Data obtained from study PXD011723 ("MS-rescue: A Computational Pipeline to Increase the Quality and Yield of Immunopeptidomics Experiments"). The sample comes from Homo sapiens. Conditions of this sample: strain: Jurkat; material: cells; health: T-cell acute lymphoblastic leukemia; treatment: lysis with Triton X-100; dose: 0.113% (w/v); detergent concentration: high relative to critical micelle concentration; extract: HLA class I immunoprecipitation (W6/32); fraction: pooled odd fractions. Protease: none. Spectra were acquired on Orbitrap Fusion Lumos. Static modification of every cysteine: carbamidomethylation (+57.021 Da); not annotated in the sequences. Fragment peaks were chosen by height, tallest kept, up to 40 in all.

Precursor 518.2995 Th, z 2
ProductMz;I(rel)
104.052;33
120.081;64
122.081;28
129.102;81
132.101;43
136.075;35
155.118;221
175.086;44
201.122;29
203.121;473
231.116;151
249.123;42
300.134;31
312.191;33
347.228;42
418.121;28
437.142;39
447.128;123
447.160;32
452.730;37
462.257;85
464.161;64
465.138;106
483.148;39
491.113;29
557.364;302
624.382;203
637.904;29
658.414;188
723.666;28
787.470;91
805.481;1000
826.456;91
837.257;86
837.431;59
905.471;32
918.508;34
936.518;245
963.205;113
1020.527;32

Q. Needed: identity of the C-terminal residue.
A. K, that is, lysine.

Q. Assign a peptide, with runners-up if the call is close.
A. {"VMFTPLTVK": "99%"}

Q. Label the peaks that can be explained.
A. 805.48 is y7, 203.12 is a2, 557.36 is y5, 936.52 is y8, 658.41 is y6, 231.12 is b2, 787.47 is y7-H2O, 129.10 is y1-H2O, 120.08 is imm. F, 347.23 is y3, 249.12 is internal FT, 918.51 is y8-H2O, 104.05 is imm. M, 312.19 is internal TPL, 201.12 is internal TV